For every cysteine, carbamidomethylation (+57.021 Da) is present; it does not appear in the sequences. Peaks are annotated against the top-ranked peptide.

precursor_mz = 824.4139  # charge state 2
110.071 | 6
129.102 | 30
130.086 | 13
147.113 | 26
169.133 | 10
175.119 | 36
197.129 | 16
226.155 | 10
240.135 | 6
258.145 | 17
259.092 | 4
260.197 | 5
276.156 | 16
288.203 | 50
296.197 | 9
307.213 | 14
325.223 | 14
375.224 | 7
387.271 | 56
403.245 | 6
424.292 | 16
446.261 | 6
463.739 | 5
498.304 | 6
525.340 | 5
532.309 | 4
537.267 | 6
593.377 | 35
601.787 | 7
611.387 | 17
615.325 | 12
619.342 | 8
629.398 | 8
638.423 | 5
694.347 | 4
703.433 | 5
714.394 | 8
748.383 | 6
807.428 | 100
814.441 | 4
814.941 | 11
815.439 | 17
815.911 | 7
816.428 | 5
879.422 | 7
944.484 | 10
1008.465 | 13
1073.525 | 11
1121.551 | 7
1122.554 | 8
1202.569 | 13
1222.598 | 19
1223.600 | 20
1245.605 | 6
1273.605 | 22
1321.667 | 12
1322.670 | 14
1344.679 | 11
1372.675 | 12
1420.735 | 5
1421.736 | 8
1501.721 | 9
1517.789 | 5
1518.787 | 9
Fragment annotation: 147.113: y1, 276.156: y2, 375.224: y3, 446.261: y4, 403.245: b3, 615.325: b5, 714.394: b6, 815.439: b7, 944.484: b8, 1073.525: b9, 537.267: b9^2+, 1202.569: b10, 601.787: b10^2+, 1273.605: b11, 1372.675: b12, 1501.721: b13, 129.102: y1-H2O, 130.086: y1-NH3, 258.145: y2-H2O, 463.739: b8-H2O^2+, 1245.605: a11, 1344.679: a12
Proposed peptide: RVFPDVTEEEAVEK (99%)
Modified residues: none; Molecular formula: C72H114N18O26; Error: -1.2 ppm; Share of listed intensity explained: 31%; Backbone bonds with an ion: 10 of 13; Observed mass: 1646.813 Da

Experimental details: Digestion enzyme: trypsin. The instrument was Orbitrap Exploris 480, and the fragmentation method was HCD.